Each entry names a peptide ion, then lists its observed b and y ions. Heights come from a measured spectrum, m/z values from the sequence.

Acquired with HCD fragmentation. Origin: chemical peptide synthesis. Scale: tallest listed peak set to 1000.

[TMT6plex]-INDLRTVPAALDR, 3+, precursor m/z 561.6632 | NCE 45
    175.12 1000 "y1"
    290.15 50 "y2"
    321.68 50 "y6 2+"
    343.25 230 "b1"
    403.23 40 "y3"
    421.26 80 "b5 2+"
    457.30 210 "b2"
    471.78 40 "b6 2+"
    474.27 70 "y4"
    499.79 20 "y9 2+"
    521.32 60 "b7 2+"
    545.30 120 "y5"
    556.33 420 "y10 2+"
    569.84 50 "b8 2+"
    572.32 940 "b3"
    605.36 110 "b9 2+"
    640.88 60 "b10 2+"
    642.36 530 "y6"
    685.41 80 "b4"
    741.43 100 "y7"
    754.94 30 "b12 2+"
    841.51 10 "b5"
    842.47 170 "y8"
    1209.72 20 "b9"

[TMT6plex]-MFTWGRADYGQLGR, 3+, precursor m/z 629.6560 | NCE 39
    175.12 710 "y1"
    232.14 140 "y2"
    361.21 360 "b1"
    473.28 50 "y4"
    504.77 190 "b6 2+"
    508.28 440 "b2"
    530.30 350 "y5"
    540.29 30 "b7 2+"
    546.78 30 "y10 2+"
    597.80 840 "b8 2+"
    609.33 530 "b3"
    639.82 110 "y11 2+"
    690.34 140 "y12 2+"
    693.37 1000 "y6"
    707.84 260 "b10 2+"
    763.88 170 "y13 2+"
    771.87 480 "b11 2+"
    795.41 100 "b4"
    808.39 210 "y7"
    828.41 70 "b12 2+"
    852.43 90 "b5"
    856.92 120 "b13 2+"
    879.43 310 "y8"

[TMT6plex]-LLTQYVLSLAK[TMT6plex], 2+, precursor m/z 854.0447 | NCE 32
    343.25 1000 "b1"
    376.28 730 "y1"
    447.31 690 "y2"
    456.34 920 "b2"
    557.39 530 "b3"
    560.40 370 "y3"
    647.43 870 "y4"
    685.44 640 "b4"
    760.51 860 "y5"
    848.51 710 "b5"
    859.58 550 "y6"
    947.58 760 "b6"
    1022.64 550 "y7"
    1060.66 510 "b7"
    1147.69 290 "b8"
    1150.70 310 "y8"
    1251.75 550 "y9"
    1260.78 90 "b9"
    1331.81 190 "b10"
    1364.84 420 "y10"

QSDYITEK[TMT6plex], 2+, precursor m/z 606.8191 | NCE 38
    216.10 70 "b2"
    331.12 130 "b3"
    376.28 350 "y1"
    494.19 50 "b4"
    505.32 250 "y2"
    606.37 1000 "y3"
    719.45 250 "y4"
    882.51 90 "y5"
    997.54 80 "y6"
    1084.57 30 "y7"